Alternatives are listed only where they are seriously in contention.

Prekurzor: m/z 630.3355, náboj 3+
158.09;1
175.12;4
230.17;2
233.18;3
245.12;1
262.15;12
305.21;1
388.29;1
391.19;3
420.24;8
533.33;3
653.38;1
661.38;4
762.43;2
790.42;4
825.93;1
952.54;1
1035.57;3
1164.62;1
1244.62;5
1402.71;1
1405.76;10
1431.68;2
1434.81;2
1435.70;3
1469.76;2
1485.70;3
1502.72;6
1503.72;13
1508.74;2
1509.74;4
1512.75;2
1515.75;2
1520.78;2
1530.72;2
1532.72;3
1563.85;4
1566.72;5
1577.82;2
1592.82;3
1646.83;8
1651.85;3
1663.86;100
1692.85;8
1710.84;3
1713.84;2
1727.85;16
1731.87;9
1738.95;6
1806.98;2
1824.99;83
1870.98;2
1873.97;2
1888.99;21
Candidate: [+304.2071]-DLQEM[+15.9949]K[+304.2071]EESR, very likely
Modified residues: a TMTpro tag on the N-terminus, oxidation on M5 and a TMTpro tag on K6; Chemical formula: C66[13C]14H135N17[15N]4O28S; Theoretical neutral mass: 1887.9857 Da; Mass error: -0.6 ppm; Explained intensity: 22%; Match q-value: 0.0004; Protein match: Solute carrier family 2, facilitated glucose transporter member 1 (SLC2A1, A0A9F2R9L3); Position in protein: 253-262; Protein's organism: Python bivittatus; Measured neutral mass: 1887.985 Da; Residues the ladder does not order: K6-E7
Identified fragments:
y(1)+ 175.12
y(2)+ 262.15
y(3)+ 391.19
y(5)+ 952.54
y(9)+ 1469.76
b(1)+ 420.24
b(2)+ 533.33
b(3)+ 661.38
b(4)+ 790.42
y(1)-NH3+ 158.09
y(2)-NH3+ 245.12
y(6)-CH4SO+ 1035.57
y(7)-CH4SO+ 1164.62
y(9)-CH4SO+ 1405.76
b(7)-CH4SO+ 1434.81
b(8)-CH4SO+ 1563.85
a(4)+ 762.43
prec+ 1888.99
whole tag 305.21

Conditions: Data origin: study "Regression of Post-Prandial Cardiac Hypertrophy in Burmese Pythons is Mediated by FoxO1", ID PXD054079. Source organism: Python bivittatus. Sample details: material: heart ventricle tissue; mixed: pooled feeding timepoints (TMT multiplex). The peptides come from proteins digested with trypsin. Spectra from Q Exactive HF-X. Fragment peaks have been charge-reduced to 1+ wherever their charge could be determined.